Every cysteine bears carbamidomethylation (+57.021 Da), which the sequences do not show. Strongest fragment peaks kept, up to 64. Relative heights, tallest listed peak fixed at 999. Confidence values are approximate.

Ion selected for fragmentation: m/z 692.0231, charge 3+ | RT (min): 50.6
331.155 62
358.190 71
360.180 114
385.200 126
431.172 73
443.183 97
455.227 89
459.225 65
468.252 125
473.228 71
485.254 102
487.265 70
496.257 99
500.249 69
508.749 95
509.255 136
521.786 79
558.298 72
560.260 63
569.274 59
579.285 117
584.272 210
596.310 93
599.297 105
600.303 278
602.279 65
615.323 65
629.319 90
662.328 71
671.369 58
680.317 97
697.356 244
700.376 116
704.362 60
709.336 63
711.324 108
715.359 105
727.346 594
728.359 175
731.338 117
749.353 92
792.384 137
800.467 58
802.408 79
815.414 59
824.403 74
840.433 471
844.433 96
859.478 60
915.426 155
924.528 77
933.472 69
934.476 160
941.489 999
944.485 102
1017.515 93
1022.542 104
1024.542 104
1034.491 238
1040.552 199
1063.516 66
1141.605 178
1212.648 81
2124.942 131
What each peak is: y3 +YFR = 485.254; y4 +N = 599.297; y5 +Q = 727.346; y6 +L = 840.433; y7 +T = 941.489; y8 +V = 1040.552; y9 +T = 1141.605; y10 +A = 1212.648; b7 = 715.359; b9 +FA = 933.472; y8-H2O = 1022.542; b5-H2O = 468.252; b6-H2O = 596.310; b7-H2O = 697.356; b8-H2O = 844.433
Assignment: IEAATQTFATVTLQNYFR, confident, 99%
Molecular formula: C94H144N24O29
Theoretical neutral mass: 2073.0531 Da
Matched intensity: 42%
Protein match: Protein translocase subunit SecA (secA, A0A1M5JL05)
Observed mass: 2073.047 Da

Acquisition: The sample was sourced from Flavobacterium johnsoniae. The digesting enzyme was trypsin. The data come from timsTOF Pro.